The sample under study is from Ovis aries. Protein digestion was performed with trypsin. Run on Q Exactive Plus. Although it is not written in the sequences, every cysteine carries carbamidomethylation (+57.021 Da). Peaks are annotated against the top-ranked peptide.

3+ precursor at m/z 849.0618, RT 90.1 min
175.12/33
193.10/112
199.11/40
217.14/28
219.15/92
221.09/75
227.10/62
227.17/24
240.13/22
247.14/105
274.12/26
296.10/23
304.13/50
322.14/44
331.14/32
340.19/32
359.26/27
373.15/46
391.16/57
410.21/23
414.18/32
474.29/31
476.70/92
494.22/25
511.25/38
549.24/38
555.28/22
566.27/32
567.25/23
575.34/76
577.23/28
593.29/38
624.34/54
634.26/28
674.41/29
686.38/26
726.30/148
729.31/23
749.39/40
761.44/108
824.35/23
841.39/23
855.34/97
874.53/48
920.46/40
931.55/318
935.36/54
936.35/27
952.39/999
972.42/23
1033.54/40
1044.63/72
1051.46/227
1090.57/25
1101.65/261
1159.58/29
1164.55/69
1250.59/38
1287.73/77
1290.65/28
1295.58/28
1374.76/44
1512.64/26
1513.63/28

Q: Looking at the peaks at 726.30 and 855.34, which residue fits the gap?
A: The peaks are 129.04 apart, matching glutamate (E) with residue mass 129.04.

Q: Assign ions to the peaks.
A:
mz,ion
952.39,y7
1051.46,y8
726.30,y5
247.14,b2
855.34,y6
476.70,y7^2
219.15,a2
1164.55,y9
227.10,int(PE)
935.36,y7-NH3
749.39,b6
199.11,int(PE-CO)
1033.54,b9
920.46,b8
511.25,int(PELGN)
1250.59,b11
549.24,y4-NH3
175.12,y1
566.27,y4
340.19,int(PEL)
1295.58,y10
1513.63,y12 13C
1512.64,y12
1090.57,b10
410.21,b3

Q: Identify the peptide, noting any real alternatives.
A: VFYPELGNIGCMIVPECNNYR, very high
Probable co-eluting peptide: GYTSWGIGLSVTDLVK/2 at m/z 848.45, with b2 221.09, b3 322.14, y3 359.26, y4 474.29, y5 575.34, y7 761.44, y8 874.53, y9 931.55, y10 1044.63, y11 1101.65, y12 1287.73, y13 1374.76